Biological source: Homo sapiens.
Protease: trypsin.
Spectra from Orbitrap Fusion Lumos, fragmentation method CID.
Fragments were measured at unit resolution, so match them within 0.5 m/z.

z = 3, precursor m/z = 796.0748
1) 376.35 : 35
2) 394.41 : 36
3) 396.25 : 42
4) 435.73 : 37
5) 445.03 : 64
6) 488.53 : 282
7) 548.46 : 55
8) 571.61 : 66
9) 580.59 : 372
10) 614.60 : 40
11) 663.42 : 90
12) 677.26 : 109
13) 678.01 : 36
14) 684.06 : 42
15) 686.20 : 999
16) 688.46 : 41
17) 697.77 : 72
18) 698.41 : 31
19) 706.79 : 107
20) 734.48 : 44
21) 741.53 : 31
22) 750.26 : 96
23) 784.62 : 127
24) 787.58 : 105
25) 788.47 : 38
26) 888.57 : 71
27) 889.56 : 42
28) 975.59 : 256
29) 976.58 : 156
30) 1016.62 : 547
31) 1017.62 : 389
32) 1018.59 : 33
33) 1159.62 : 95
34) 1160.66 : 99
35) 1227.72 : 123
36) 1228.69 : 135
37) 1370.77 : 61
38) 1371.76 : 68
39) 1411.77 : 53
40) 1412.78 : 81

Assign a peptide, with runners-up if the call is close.
[TMT6plex]-ALNC[Carbamidomethyl]VTQPNPSPGSADGDK[TMT6plex]
How sure: 0.99
Close rivals: nothing close

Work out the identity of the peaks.
686.20,y12++
1016.62,b7
1017.62,b7 isotope
580.59,y10++
488.53,y8++
975.59,y8
976.58,y8 isotope
1227.72,b9
706.79,b11++
787.58,b5
750.26,y13++
1159.62,y10
663.42,y4
888.57,b6
1370.77,y12
548.46,y3
1411.77,b11
734.48,y5
889.56,b6 isotope
688.46,b4
614.60,b9++
788.47,b5 isotope
376.35,y1

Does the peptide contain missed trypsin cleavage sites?
None.

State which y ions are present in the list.
y1, y3, y4, y5, y8, y10, y12 and y13.

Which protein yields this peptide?
Sterol regulatory element-binding protein 1 (SREBF1, P36956), residues 813 to 831.

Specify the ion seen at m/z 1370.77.
That peak, m/z 1370.77, is y12: the last 12 residues (PNPSPGSADGDK), charge 1+.